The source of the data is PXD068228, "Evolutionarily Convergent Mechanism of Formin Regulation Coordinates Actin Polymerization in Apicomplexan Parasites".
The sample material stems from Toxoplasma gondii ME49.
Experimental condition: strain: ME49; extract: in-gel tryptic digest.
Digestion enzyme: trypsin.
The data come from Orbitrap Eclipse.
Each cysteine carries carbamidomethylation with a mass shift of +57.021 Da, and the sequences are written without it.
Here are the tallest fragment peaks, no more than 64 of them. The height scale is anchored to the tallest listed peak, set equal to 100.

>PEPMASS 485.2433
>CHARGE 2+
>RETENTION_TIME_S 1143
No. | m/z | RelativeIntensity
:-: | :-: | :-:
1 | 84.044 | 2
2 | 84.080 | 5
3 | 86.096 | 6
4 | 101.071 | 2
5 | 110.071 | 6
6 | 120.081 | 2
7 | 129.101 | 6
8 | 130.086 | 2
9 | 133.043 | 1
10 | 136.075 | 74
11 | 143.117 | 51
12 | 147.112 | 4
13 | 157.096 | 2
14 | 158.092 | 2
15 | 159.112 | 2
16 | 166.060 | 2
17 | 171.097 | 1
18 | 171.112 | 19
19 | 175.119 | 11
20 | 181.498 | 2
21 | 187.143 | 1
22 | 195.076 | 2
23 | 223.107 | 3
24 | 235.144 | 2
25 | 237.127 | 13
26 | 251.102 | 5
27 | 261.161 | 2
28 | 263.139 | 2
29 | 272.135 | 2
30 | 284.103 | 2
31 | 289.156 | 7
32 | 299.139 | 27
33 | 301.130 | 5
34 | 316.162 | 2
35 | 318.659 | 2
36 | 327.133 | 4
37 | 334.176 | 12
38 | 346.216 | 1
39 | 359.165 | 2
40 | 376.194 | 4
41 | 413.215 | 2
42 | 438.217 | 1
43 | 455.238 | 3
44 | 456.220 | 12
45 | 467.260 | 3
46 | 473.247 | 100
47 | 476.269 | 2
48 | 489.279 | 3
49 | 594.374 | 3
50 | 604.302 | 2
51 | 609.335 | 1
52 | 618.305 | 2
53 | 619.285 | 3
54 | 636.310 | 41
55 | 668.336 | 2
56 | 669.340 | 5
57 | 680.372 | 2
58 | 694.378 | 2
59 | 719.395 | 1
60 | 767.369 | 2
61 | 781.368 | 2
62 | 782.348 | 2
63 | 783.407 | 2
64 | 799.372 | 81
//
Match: AVYYPSNR - secure, 99%
PTMs: none; Molecular formula: C44H64N12O13; Calculated mass: 968.4716 Da; Bonds covered: 5 of 7; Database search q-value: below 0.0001; From protein: RRM domain-containing protein (TGME49_206670, S8F8N1); Residues: 1697-1704
Assignments: y4 473.247 | y6 799.372 | Imm-Y 136.075 | a2 143.117 | y5 636.310 | int YY-CO 299.139 | b2 171.112 | y4^2 237.127 | y4-NH3 456.220 | b3 334.176 | y1 175.119 | int YY 327.133 | y3 376.194 | y5-NH3 619.285 | y4-H2O 455.238 | y5^2 318.659 | y6-H2O 781.368 | b3-H2O 316.162 | int VY 263.139 | int VY-CO 235.144 | y2-NH3 272.135 | y5-H2O 618.305 | y6-NH3 782.348 | y1-NH3 158.092 | y3-NH3 359.165